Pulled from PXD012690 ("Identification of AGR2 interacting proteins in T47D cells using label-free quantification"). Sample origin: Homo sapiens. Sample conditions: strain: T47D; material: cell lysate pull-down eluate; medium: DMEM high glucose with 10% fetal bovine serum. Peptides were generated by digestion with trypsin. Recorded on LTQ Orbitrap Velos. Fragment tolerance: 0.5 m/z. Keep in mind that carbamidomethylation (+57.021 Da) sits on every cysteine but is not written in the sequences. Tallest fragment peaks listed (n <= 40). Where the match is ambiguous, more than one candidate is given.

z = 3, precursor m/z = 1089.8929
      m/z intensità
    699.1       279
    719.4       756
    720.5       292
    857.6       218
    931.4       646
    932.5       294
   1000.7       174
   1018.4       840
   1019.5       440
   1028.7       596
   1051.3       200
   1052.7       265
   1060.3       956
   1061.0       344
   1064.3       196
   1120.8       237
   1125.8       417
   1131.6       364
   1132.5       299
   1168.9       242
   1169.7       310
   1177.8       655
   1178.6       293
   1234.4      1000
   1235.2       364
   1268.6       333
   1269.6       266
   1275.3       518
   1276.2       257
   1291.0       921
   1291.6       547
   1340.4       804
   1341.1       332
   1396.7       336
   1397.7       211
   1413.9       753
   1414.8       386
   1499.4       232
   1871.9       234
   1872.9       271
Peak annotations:
719.4: y6
931.4: y8
1018.4: y9
1131.6: y10
1268.6: y11
1396.7: y12
699.1: y12++
857.6: y15++
1064.3: y18++
1120.8: y19++
1177.8: y20++
1234.4: y21++
1291.0: y22++
1340.4: y23++
1413.9: y24++
1871.9: b16
1000.7: b17++
1125.8: b19++
1275.3: b22++
1028.7: y26+++ or b9
720.5: y6 iso1
932.5: y8 iso1
1019.5: y9 iso1
1132.5: y10 iso1
1269.6: y11 iso1
1397.7: y12 iso1
1872.9: b16 iso1
Sequences that fit:
* LAEQFVLLNLVYETTDKHLSPDGQYVPR with a sodium ion in place of a proton (+21.982 Da) (unlocalised) [fairly high, 90%]
Protein match: Anterior gradient protein 2 homolog (AGR2, O95994)
Species: Homo sapiens
Observed mass: 3266.657 Da